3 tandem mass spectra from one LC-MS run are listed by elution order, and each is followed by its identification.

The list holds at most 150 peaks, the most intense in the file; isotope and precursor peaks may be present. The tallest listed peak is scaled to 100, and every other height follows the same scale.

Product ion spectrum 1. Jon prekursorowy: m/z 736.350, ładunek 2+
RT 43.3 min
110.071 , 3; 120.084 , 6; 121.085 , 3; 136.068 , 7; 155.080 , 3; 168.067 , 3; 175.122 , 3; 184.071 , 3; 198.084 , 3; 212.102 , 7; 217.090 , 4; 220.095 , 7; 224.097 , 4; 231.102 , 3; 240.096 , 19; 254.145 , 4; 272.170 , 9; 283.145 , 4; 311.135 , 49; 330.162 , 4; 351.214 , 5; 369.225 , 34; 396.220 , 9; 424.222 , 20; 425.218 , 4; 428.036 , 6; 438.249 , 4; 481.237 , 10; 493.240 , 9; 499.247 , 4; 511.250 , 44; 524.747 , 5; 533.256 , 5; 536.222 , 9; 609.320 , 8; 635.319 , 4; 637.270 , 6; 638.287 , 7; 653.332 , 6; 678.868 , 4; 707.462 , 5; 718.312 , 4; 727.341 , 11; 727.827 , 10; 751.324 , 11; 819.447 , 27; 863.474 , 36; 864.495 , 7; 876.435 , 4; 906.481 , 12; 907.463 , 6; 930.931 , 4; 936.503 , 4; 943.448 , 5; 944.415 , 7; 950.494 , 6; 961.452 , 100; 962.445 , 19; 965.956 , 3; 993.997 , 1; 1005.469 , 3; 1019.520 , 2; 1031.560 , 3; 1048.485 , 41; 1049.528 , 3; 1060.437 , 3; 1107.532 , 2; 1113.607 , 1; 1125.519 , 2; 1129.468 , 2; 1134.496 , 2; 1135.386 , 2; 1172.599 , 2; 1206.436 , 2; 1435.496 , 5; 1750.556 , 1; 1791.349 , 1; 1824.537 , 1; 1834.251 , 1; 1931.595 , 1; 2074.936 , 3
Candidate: [-17.0265]-QQALSPLNTS[+79.9663]PPR
Confidence: 99%
Alternatives: -
Molecular formula: C60H99N18O23P
Calculated monoisotopic mass: 1470.6868 Da
Intensity explained: 66%
Neutral mass: 1470.685 Da
Peak labels: 175.122 -> y1, 272.170 -> y2, 369.225 -> y3, 536.222 -> y4, 637.270 -> y5, 751.324 -> y6, 961.452 -> y8, 481.237 -> y8++, 1048.485 -> y9, 524.747 -> y9++, 240.096 -> b2, 311.135 -> b3, 424.222 -> b4, 511.250 -> b5, 351.214 -> y3-H2O, 438.249 -> y4-H3PO4, 653.332 -> y6-H3PO4, 863.474 -> y8-H3PO4, 943.448 -> y8-H2O, 944.415 -> y8-NH3, 950.494 -> y9-H3PO4, 493.240 -> b5-H2O, 212.102 -> a2, 283.145 -> a3, 727.341 -> precursor-H2O++, 727.827 -> precursor-NH3++

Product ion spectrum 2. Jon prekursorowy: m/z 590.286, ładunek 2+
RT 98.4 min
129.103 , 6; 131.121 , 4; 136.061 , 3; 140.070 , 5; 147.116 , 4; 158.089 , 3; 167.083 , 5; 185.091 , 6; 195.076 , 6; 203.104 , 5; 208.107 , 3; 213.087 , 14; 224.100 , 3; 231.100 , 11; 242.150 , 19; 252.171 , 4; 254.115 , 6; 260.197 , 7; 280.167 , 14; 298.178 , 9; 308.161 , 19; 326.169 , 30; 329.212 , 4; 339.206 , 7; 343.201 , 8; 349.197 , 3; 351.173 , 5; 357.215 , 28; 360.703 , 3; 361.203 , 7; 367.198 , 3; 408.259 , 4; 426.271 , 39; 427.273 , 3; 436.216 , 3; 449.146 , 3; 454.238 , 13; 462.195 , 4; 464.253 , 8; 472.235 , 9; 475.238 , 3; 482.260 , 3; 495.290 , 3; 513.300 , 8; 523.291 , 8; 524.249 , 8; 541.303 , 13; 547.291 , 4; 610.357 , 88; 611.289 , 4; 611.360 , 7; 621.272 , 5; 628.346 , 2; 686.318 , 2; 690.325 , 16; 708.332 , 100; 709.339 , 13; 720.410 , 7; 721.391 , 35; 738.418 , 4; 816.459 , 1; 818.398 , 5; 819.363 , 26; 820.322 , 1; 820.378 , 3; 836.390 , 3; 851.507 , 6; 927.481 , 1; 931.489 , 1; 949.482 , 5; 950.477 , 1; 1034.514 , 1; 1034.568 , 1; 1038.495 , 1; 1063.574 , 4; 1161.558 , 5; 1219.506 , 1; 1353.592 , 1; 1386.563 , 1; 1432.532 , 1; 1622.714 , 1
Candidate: ETIQPSPS[+79.9663]LK
Confidence: 99%
Alternatives: -
Molecular formula: C48H83N12O20P
Calculated monoisotopic mass: 1178.5584 Da
Intensity explained: 66%
Neutral mass: 1178.557 Da
Peak labels: 147.116 -> y1, 260.197 -> y2, 524.249 -> y4, 611.289 -> y5, 708.332 -> y6, 836.390 -> y7, 949.482 -> y8, 475.238 -> y8++, 231.100 -> b2, 472.235 -> b4, 129.103 -> y1-H2O, 329.212 -> y3-H3PO4, 426.271 -> y4-H3PO4, 513.300 -> y5-H3PO4, 610.357 -> y6-H3PO4, 690.325 -> y6-H2O, 738.418 -> y7-H3PO4, 819.363 -> y7-NH3, 851.507 -> y8-H3PO4, 213.087 -> b2-H2O, 326.169 -> b3-H2O, 454.238 -> b4-H2O, 203.104 -> a2, 541.303 -> precursor-H3PO4++, 167.083 -> int PS-H2O, 185.091 -> int PS, 242.150 -> int IQ, 343.201 -> int TIQ, 449.146 -> int PSPS[+79.9663], 427.273 -> y4-H3PO4 M+1, 611.360 -> y6-H3PO4 M+1, 709.339 -> y6 M+1, 950.477 -> y8 M+1

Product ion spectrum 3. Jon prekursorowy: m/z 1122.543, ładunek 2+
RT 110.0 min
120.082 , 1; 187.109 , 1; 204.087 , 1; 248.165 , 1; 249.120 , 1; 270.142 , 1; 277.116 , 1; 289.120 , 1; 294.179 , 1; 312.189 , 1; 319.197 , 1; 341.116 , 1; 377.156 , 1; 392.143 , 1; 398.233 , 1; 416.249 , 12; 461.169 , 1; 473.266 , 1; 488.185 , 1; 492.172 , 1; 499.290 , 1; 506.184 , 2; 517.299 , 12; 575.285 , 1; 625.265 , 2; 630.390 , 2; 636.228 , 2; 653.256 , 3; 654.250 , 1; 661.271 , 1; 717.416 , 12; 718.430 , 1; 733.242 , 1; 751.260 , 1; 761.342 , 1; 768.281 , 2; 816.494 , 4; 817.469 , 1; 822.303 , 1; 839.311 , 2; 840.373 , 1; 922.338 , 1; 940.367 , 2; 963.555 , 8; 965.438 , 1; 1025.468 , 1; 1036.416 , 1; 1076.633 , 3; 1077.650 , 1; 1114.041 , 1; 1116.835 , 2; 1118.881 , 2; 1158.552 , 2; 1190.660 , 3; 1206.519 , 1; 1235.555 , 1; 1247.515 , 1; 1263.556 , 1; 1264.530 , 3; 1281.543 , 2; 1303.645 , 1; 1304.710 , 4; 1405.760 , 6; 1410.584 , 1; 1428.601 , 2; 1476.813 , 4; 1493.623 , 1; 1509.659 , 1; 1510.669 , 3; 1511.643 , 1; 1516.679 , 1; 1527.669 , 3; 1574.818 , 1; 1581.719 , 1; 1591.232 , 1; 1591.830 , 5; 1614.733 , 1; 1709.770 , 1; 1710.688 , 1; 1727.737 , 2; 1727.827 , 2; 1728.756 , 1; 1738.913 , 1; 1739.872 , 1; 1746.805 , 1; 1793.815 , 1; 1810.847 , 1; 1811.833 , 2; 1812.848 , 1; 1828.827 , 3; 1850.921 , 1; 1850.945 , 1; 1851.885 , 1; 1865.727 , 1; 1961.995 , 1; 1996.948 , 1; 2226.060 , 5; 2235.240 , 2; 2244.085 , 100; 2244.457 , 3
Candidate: FEDNFDATNNLFVSITPATK
Confidence: 99%
Alternatives: -
Molecular formula: C101H150N24O34
Calculated monoisotopic mass: 2243.0746 Da
Intensity explained: 81%
Neutral mass: 2243.071 Da
Peak labels: 248.165 -> y2, 319.197 -> y3, 416.249 -> y4, 517.299 -> y5, 630.390 -> y6, 717.416 -> y7, 816.494 -> y8, 963.555 -> y9, 1076.633 -> y10, 1190.660 -> y11, 1304.710 -> y12, 1405.760 -> y13, 1476.813 -> y14, 1591.830 -> y15, 1738.913 -> y16, 277.116 -> b2, 392.143 -> b3, 506.184 -> b4, 653.256 -> b5, 768.281 -> b6, 839.311 -> b7, 940.367 -> b8, 1281.543 -> b11, 1428.601 -> b12, 1527.669 -> b13, 1614.733 -> b14, 1828.827 -> b16, 1996.948 -> b18, 398.233 -> y4-H2O, 499.290 -> y5-H2O, 1574.818 -> y15-NH3, 488.185 -> b4-H2O, 636.228 -> b5-NH3, 751.260 -> b6-NH3, 822.303 -> b7-NH3, 922.338 -> b8-H2O, 1036.416 -> b9-H2O, 1264.530 -> b11-NH3, 1410.584 -> b12-H2O, 1509.659 -> b13-H2O, 1510.669 -> b13-NH3, 1709.770 -> b15-H2O, 1810.847 -> b16-H2O, 1811.833 -> b16-NH3, 249.120 -> a2, 1114.041 -> precursor-NH3++, 2244.085 -> precursor, 187.109 -> int VS, 270.142 -> int TPA, 294.179 -> int ITP-H2O, 312.189 -> int ITP, 492.172 -> int DNFD, 120.082 -> F immonium, 1812.848 -> b16-NH3 M+1

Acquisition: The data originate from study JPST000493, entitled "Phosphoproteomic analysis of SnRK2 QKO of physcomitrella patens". Phosphopeptide analysis by LC-MS/MS on a TripleTOF 5600; identification with Mascot and label-free quantification with Skyline. The sample: organism: Physcomitrella patens. Enzymatic digestion was performed using trypsin. The experiment used TripleTOF 5600 as its mass spectrometer.